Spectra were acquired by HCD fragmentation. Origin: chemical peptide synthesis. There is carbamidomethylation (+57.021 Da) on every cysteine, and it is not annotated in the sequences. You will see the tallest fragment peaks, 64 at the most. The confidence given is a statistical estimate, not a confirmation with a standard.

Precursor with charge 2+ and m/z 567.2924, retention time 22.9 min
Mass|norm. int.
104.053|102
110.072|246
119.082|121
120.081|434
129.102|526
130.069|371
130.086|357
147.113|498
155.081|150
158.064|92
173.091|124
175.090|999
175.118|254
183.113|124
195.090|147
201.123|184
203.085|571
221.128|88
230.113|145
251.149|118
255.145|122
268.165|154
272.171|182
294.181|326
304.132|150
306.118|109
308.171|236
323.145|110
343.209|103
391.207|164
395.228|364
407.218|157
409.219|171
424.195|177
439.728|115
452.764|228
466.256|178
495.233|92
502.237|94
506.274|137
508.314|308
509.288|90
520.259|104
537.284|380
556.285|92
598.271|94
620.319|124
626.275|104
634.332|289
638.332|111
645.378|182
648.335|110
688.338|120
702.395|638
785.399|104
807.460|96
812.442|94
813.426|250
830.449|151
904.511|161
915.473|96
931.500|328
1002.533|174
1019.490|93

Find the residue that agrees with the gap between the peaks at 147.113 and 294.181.
The match is phenylalanine (F): gap 147.068, residue mass 147.068.

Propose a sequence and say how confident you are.
MATQGHLTFK
Conf.: firm

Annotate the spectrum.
{"175.090": "a2", "702.395": "y6", "203.085": "b2", "129.102": "y1-H2O", "147.113": "y1", "120.081": "imm F", "395.228": "y3", "130.086": "y1-NH3", "931.500": "y8", "294.181": "y2", "508.314": "y4", "813.426": "y7-NH3", "110.072": "imm H", "308.171": "internal-GHL", "645.378": "y5", "466.256": "y8²⁺", "424.195": "internal-TQGH", "1002.533": "y9", "409.219": "internal-GHLT", "407.218": "y7-NH3²⁺", "830.449": "y7", "155.081": "internal-AT-H2O", "304.132": "b3", "230.113": "internal-TQ", "173.091": "internal-AT", "251.149": "internal-HL", "323.145": "internal-QGH", "626.275": "b6", "104.053": "imm M", "812.442": "y7-H2O"}

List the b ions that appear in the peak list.
b2, b3 and b6.

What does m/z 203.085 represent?
The ion b2 gives the peak at m/z 203.085; it corresponds to the first 2 residues (MA), charge 1+.

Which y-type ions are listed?
y1, y2, y3, y4, y5, y6, y7, y8 and y9.